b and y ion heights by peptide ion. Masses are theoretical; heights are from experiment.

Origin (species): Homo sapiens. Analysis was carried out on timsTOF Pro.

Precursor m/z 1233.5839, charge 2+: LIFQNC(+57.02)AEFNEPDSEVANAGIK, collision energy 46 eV
317.2183 63 y3
502.2984 17 y5
502.3024 84 b4
573.3355 67 y6
616.3453 32 b5
776.3760 41 b6
801.4465 34 y8
847.4131 42 b7
976.4557 100 b8
1003.5055 44 y10
1100.5582 66 y11
1229.6008 46 y12
1237.5670 33 b10
1366.6096 27 b11

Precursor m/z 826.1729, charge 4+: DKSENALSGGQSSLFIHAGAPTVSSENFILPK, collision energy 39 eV
244.1292 91 b2
244.1656 53 y2
470.3337 82 y4
587.7704 47 b12²⁺
617.4021 67 y5
645.2839 41 b6
758.3679 59 b7
860.4876 42 y7
890.9832 49 y17²⁺
947.5197 9 y8
950.4634 65 b19²⁺
959.4429 88 b10
964.5175 41 y18²⁺
985.9819 100 b20²⁺
1108.0916 34 y21²⁺
1134.5664 81 b23²⁺

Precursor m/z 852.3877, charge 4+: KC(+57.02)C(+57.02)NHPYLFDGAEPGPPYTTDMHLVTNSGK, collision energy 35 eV
291.1663 24 y3
405.2092 43 y4
449.1635 28 b3
480.6944 46 b7²⁺
493.7580 48 y9²⁺
506.2569 50 y5
537.2364 50 b8²⁺
605.3253 48 y6
610.7706 44 b9²⁺
668.2841 69 b10²⁺
696.7948 56 b11²⁺
700.2654 36 b5
718.4094 19 y7
732.3134 50 b12²⁺
733.8508 45 y13²⁺
782.3772 25 y14²⁺
796.8347 36 b13²⁺
797.3181 22 b6
830.9036 50 y15²⁺
855.4683 30 y8
859.4144 23 y16²⁺
873.8718 29 b15²⁺
907.9407 100 y17²⁺
922.3982 44 b16²⁺
972.4620 95 y18²⁺
1036.4913 41 y20²⁺
1101.5358 15 y10
1167.5389 25 y22²⁺
1224.0811 9 y23²⁺
1305.6127 18 y24²⁺
1563.7472 9 y14

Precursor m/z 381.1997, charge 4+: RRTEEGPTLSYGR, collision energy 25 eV
272.1535 44 b4²⁺
336.6748 55 b5²⁺
365.1855 69 b6²⁺
395.2037 77 y3
413.7119 46 b7²⁺
464.2358 51 b8²⁺
482.2358 100 y4
595.3198 26 y5
605.2910 24 y11²⁺
696.3675 22 y6
729.3638 25 b6

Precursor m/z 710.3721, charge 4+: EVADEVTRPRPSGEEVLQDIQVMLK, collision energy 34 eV
260.1969 87 y2
391.2374 72 y3
415.1823 71 b4
490.3058 47 y4
499.2511 49 b9²⁺
593.8469 88 y10²⁺
618.3643 85 y5
669.3441 23 b12²⁺
731.4484 46 y6
751.4001 51 y13²⁺
762.3761 98 b14²⁺
826.8973 100 b15²⁺
846.4753 70 y7
876.4316 94 b16²⁺
900.4421 59 b8
932.9736 91 b17²⁺
974.5339 79 y8
997.4949 58 b9
1087.6180 56 y9
1346.6842 9 b24²⁺

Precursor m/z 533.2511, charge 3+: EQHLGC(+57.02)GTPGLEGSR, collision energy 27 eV
258.1085 20 b2
319.1725 60 y3
358.1903 100 y7²⁺
395.1674 40 b3
442.1900 39 b8²⁺
448.2150 25 y4
508.2514 24 b4
561.2991 18 y5
565.2729 40 b5
618.3206 60 y6
715.3734 91 y7
725.3035 28 b6
782.3250 27 b7
816.4210 12 y8
873.4424 4 y9
883.3727 13 b8
1037.4469 74 b10

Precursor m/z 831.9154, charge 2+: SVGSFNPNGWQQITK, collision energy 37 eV
244.1292 49 b3
248.1605 37 y2
489.3031 54 y4
592.2725 33 b6
617.3617 13 y5
803.4410 10 y6
860.4625 100 y7
974.5054 54 y8
1046.4690 38 b10
1071.5582 57 y9
1174.5276 20 b11
1185.6011 30 y10
1332.6696 11 y11

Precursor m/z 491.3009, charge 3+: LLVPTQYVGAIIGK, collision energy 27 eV
227.1754 100 b2
430.3024 25 y4
501.3395 29 y5
524.3442 63 b5
558.3610 59 y6
623.3637 80 y12²⁺
652.4028 65 b6
657.4294 33 y7
815.4662 47 b7
820.4927 54 y8